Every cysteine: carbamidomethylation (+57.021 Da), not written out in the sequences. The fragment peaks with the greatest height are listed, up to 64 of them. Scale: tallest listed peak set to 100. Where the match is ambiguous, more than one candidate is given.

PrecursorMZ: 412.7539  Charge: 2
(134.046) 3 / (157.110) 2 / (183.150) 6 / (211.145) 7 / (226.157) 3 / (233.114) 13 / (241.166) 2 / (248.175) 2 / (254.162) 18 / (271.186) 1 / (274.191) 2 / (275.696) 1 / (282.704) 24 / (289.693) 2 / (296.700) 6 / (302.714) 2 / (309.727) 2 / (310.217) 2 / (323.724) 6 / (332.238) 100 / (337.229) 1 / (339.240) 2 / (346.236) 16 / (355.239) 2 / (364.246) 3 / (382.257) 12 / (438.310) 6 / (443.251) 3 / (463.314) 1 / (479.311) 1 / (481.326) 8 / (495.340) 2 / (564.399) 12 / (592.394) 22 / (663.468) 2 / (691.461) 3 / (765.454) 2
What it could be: {"RPKPLVD": "95%"}
Mods: none
Elemental formula: C37H65N11O10
Calculated monoisotopic mass: 823.4916 Da
Error: +2.0 ppm
Share of listed intensity explained: 41%
Protein match: Serine/threonine-protein kinase PAK 4 (PAK4, O96013)
Residues: 49-55
Protein's organism: Homo sapiens
Observed mass: 823.493 Da
Stretches of unproven order: R1-P2
Ions assigned:
134.046  y1
233.114  y2
254.162  b2
296.700  b5^2+
337.229  b6-18^2+
339.240  int KPL
346.236  b6^2+
364.246  b3-18
382.257  b3
438.310  int KPLV
443.251  y4
479.311  b4
564.399  a5
592.394  b5
663.468  a6
691.461  b6

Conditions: The sample was taken from Homo sapiens. The spectra were recorded with HCD fragmentation.